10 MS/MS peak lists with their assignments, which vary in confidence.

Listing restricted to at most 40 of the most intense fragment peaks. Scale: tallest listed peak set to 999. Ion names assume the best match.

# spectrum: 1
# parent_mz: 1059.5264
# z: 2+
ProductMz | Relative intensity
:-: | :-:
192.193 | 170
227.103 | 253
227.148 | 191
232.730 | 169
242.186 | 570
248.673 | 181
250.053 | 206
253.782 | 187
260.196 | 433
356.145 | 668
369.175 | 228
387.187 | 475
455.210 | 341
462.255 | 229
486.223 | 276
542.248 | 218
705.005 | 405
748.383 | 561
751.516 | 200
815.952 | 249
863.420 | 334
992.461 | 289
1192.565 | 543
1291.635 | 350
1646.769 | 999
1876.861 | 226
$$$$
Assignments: 227.10 internal EP, 242.19 b2, 260.20 y2, 356.15 internal EPE, 455.21 internal PEEV, 462.26 y4, 542.25 internal PEEVS, 748.38 y7, 1192.57 y11, 1291.64 y12, 1646.77 y15, 1876.86 y17
Peptide call: LKTEPEEVSIEDSAQSDLK - near certain

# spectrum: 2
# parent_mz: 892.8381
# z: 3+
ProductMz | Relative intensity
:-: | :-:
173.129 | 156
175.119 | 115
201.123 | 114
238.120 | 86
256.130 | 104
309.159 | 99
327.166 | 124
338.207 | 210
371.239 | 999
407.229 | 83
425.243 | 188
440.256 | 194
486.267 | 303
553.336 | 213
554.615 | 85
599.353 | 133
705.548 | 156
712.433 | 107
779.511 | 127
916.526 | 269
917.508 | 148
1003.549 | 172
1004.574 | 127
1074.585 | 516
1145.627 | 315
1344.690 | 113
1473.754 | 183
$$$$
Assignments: 173.13 internal LS-CO, 175.12 y1, 201.12 internal LS, 238.12 internal PGT-H2O, 256.13 internal PGT, 327.17 internal PGTA, 338.21 b3, 371.24 y3, 407.23 b4-H2O, 425.24 b4, 486.27 y4, 553.34 internal PGTALI, 599.35 y5, 712.43 y6, 916.53 y8, 1003.55 y9, 1074.59 y10, 1145.63 y11, 1473.75 y14
Peptide call: [-17.0265]-QLLSPGTALILLEAQAASGFLLDPVR - very likely

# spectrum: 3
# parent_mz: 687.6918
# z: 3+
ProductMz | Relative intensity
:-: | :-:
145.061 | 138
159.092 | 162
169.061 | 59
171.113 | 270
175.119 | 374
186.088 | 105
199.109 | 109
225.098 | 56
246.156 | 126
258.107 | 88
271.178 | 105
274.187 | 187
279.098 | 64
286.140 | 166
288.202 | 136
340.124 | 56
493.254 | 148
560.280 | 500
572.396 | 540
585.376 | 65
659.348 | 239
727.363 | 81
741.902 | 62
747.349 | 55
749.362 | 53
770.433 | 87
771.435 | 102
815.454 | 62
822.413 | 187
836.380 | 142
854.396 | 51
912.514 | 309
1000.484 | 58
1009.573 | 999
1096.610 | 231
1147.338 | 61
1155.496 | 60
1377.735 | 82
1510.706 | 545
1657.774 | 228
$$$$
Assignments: 171.11 a2, 175.12 y1, 199.11 b2, 286.14 internal PST, 585.38 y5, 815.45 y7, 912.51 y8, 1009.57 y9, 1096.61 y10, 1377.74 y13
Peptide call: TPPSTTVGSHSPPETPVLTR - very likely

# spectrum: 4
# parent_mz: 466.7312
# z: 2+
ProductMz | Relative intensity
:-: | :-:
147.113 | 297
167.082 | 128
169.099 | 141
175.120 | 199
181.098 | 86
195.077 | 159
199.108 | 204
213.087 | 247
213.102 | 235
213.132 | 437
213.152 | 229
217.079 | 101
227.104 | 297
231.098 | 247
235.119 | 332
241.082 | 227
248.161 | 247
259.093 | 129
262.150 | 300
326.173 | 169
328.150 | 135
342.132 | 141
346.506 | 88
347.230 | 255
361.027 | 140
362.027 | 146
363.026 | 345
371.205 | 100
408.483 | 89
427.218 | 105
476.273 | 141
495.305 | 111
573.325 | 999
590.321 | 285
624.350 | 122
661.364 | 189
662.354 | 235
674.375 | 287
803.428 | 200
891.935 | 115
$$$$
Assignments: 147.11 y1, 231.10 a2, 241.08 b2-H2O, 248.16 y2, 259.09 b2, 326.17 internal PEV, 328.15 internal ETP, 342.13 b3-H2O, 347.23 y3, 427.22 internal TPEV, 476.27 y4, 573.33 y5, 674.38 y6
Peptide call: EETPEVTK - near certain

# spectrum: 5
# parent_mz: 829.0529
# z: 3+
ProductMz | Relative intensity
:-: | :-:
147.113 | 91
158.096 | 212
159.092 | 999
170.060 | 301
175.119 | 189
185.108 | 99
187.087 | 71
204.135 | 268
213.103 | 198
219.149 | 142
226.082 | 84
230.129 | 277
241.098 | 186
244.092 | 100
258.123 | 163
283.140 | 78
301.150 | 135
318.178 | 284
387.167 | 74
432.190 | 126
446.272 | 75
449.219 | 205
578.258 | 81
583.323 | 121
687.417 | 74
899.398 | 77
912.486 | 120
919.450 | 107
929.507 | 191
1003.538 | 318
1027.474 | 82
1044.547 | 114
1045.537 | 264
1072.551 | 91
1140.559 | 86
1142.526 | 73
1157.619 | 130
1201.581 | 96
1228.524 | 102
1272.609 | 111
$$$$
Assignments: 147.11 y1, 159.09 W immonium, 204.14 y2, 226.08 internal EN-H2O, 230.13 a2, 244.09 internal EN, 258.12 b2, 301.15 y3-NH3, 318.18 y3, 387.17 b3, 432.19 y4-NH3, 449.22 y4, 578.26 y5, 919.45 y16-H2O^2
Peptide call: WAENEFSLRPIDSNTFEMNGK - very likely

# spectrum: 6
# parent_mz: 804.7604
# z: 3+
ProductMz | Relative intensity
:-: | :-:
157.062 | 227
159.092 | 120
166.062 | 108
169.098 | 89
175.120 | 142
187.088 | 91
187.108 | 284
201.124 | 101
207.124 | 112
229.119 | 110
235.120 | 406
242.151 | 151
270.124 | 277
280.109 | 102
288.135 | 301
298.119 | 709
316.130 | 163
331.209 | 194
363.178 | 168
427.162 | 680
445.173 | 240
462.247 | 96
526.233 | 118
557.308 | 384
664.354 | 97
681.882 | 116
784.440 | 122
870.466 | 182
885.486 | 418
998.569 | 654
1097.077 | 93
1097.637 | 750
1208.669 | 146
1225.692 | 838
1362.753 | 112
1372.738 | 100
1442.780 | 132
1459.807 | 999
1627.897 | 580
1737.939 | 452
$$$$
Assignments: 159.09 W immonium, 169.10 internal PA, 175.12 y1, 201.12 internal EV-CO, 207.12 internal PH-CO, 229.12 internal EV, 235.12 internal PH, 242.15 internal LQ, 288.14 a2, 298.12 b2-H2O, 316.13 b2, 331.21 y3, 363.18 internal PHQ, 427.16 b3-H2O, 445.17 b3, 462.25 internal PHQV, 526.23 b4-H2O, 557.31 y5, 681.88 y12^2, 784.44 y7, 885.49 y8, 998.57 y9, 1097.64 y10, 1208.67 y11-NH3, 1225.69 y11, 1362.75 y12, 1442.78 y13-NH3, 1459.81 y13, 1627.90 y15, 1737.94 y16-H2O
Peptide call: EWEVLQPAPHQVITNLPEGVR - near certain

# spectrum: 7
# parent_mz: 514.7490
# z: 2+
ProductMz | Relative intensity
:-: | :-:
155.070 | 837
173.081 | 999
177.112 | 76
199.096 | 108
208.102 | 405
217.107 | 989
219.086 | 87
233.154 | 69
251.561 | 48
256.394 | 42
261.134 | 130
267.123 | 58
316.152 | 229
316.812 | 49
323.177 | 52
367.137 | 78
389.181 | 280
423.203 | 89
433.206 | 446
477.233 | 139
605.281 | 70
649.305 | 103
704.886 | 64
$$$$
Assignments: no ion series assigned
Peptide call: no confident match

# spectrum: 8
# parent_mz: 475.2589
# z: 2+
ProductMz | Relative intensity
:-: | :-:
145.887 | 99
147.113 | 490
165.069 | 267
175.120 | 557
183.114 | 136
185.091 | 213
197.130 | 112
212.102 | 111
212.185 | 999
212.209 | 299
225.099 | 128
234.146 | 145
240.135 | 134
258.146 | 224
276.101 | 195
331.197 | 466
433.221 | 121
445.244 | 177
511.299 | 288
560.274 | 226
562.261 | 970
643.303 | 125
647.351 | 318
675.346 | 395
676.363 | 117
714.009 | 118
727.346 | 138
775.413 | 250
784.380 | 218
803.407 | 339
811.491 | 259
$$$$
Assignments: no ion series assigned
Peptide call: unassigned

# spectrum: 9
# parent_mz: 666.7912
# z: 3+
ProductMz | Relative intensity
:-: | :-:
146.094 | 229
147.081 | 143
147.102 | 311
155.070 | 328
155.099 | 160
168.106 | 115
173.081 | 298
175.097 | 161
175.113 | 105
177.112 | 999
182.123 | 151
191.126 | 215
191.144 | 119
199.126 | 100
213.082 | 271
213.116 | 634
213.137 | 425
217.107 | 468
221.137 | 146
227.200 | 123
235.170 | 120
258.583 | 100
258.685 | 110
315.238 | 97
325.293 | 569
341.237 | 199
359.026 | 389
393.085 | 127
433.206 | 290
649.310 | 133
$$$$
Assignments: no ion series assigned
Peptide call: none found

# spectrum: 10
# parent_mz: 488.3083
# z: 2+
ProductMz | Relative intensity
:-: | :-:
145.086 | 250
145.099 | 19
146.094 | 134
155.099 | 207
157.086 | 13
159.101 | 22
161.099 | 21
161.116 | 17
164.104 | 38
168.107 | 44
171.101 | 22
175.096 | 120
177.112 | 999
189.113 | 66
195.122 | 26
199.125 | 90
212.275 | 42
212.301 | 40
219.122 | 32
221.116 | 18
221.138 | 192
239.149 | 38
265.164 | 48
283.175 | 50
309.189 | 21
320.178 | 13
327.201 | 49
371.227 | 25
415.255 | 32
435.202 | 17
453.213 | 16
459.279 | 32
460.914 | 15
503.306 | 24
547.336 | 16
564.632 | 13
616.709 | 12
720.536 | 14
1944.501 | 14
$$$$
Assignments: no ion series assigned
Peptide call: unidentified

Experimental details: The biological source of the sample is Homo sapiens. The sample was digested using trypsin. What were the spectra measured on? Q Exactive HF. Note that fragments of known charge are reported as if singly charged.